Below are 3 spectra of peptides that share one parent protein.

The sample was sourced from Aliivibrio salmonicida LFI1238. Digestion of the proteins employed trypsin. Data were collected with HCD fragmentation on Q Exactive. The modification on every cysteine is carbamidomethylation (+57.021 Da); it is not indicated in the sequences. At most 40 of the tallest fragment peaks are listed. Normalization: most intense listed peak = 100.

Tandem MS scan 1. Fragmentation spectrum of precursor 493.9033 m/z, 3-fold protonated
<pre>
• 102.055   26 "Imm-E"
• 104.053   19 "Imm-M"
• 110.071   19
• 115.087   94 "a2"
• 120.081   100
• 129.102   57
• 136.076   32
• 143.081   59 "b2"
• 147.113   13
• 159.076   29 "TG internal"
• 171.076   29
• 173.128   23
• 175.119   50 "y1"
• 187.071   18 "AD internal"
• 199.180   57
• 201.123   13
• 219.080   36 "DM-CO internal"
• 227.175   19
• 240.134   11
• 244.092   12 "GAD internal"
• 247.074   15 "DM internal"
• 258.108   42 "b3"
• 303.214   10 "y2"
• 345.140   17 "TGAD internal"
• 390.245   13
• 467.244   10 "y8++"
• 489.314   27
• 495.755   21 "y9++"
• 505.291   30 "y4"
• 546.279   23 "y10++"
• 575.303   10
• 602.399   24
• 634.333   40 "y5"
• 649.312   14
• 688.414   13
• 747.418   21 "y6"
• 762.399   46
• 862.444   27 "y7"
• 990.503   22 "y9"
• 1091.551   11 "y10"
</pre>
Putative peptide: AADMTGADIEAMKR (99%)

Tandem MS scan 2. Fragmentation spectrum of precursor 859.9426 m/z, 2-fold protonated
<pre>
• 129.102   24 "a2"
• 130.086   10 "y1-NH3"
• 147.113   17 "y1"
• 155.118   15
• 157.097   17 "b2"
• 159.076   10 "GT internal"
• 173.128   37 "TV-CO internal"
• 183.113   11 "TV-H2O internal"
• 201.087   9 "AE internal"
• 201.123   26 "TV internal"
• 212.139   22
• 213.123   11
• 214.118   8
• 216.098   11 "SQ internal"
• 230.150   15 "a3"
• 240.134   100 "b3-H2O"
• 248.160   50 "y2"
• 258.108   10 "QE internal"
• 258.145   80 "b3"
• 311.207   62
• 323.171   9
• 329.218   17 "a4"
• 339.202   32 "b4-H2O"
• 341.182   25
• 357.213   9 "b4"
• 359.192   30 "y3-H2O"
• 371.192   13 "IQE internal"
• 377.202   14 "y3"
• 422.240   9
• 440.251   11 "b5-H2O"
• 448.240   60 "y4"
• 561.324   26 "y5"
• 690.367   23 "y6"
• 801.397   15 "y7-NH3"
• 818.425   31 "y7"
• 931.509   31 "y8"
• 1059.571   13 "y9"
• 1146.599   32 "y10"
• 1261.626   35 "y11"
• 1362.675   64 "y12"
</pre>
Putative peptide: VGTVTDSQIQEIAETK (99%)

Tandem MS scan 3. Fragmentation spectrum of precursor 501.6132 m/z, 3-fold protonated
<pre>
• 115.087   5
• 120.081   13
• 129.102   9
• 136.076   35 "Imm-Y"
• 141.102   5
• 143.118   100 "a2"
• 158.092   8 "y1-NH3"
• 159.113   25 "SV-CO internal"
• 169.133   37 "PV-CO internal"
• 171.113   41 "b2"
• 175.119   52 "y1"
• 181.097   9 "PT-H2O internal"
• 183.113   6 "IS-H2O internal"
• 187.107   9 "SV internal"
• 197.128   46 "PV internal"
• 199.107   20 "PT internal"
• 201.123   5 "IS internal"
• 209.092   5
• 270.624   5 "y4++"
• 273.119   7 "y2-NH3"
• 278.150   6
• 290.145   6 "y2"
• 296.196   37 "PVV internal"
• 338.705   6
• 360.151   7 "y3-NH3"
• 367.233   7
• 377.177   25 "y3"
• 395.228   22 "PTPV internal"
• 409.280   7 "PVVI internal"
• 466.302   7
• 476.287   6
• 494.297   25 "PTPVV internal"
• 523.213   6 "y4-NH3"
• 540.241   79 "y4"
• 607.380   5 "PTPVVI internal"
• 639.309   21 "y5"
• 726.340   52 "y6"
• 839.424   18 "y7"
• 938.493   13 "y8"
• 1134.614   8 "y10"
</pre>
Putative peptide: GLPTPVVISVYSDR (99%)

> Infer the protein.
Large ribosomal subunit protein uL11 (rplK, B6ENR7).

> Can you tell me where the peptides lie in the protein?
GLPTPVVISVYSDR (52-65), VGTVTDSQIQEIAETK (98-113), AADMTGADIEAMKR (114-127).

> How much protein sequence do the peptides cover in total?
Of 142 residues, they cover 44 (31%).